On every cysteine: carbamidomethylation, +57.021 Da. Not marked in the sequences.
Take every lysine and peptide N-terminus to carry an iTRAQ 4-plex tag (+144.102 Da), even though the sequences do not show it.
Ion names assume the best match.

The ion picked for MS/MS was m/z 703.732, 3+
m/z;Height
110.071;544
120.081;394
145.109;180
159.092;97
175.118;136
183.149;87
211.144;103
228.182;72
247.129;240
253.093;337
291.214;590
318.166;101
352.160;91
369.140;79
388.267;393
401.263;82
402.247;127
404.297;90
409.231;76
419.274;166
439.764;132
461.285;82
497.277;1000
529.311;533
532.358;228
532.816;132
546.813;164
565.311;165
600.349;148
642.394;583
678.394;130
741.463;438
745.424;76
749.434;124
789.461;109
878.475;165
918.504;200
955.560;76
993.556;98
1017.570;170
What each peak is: 291.214 y1; 419.274 y2; 532.358 y3; 789.461 y5; 918.504 y6; 1017.570 y7; 529.311 b4; 642.394 b5; 741.463 b6; 439.764 b7++; 993.556 b8; 497.277 b8++; 546.813 b9++; 401.263 y2-H2O; 402.247 y2-NH3; 253.093 HD internal; 352.160 VHD internal; 110.071 immonium H; 145.109 tag ion
Likeliest peptide: VGIDLVHDVVEQELQK
Confidence in the match: high, 99%
PTMs: only the fixed ones; Bonds covered: 11 of 15; From protein: Tektin-1 (Tekt1, Q9DAJ2); Observed mass: 2108.174 Da; Order not shown by the fragments: V1-D4, Q12-E13

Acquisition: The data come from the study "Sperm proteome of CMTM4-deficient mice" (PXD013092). The sample is from Mus musculus. Conditions of this sample: material: sperm; itraq mix: Cmtm4 knockout and wild type. For digestion, trypsin was used. Data were collected on Q Exactive.